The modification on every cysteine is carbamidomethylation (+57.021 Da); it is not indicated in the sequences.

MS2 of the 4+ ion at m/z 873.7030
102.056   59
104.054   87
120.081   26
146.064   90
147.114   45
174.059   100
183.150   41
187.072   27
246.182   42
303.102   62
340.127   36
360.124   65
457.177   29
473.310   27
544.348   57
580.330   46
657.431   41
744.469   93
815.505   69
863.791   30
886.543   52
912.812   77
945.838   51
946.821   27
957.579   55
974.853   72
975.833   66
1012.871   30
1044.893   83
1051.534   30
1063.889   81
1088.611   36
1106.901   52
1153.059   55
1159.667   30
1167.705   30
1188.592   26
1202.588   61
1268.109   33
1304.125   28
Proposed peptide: (ac)-MEGPLSVFGDRSTGETIRSQNVMAAASIANIVK
Assignment confidence: 99%
Matched intensity: 78%; Bond coverage: 19 of 32; Residues the ladder does not order: G9-N21, N30-I31
Peaks accounted for:
102.056   59 = Imm-E
104.054   87 = Imm-M
120.081   26 = Imm-F
146.064   90 = a1
147.114   45 = y1
174.059   100 = b1
183.150   41 = unassigned
187.072   27 = int EG
246.182   42 = y2
303.102   62 = b2
340.127   36 = unassigned
360.124   65 = b3
457.177   29 = b4
473.310   27 = y4
544.348   57 = y5
580.330   46 = unassigned
657.431   41 = y6
744.469   93 = y7
815.505   69 = y8
863.791   30 = y25+++
886.543   52 = y9
912.812   77 = y26+++
945.838   51 = y27+++
946.821   27 = unassigned
957.579   55 = y10
974.853   72 = y28+++
975.833   66 = unassigned
1012.871   30 = unassigned
1044.893   83 = y30+++
1051.534   30 = unassigned
1063.889   81 = y31+++
1088.611   36 = y11
1106.901   52 = unassigned
1153.059   55 = b21++
1159.667   30 = unassigned
1167.705   30 = unassigned
1188.592   26 = unassigned
1202.588   61 = b22++
1268.109   33 = b23++
1304.125   28 = unassigned

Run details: Taxon: Homo sapiens. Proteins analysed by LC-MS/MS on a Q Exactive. Recorded for this sample: method: Q Exactive, LC-MS/MS. Enzyme used for proteolysis: trypsin. Peptides were fragmented with HCD.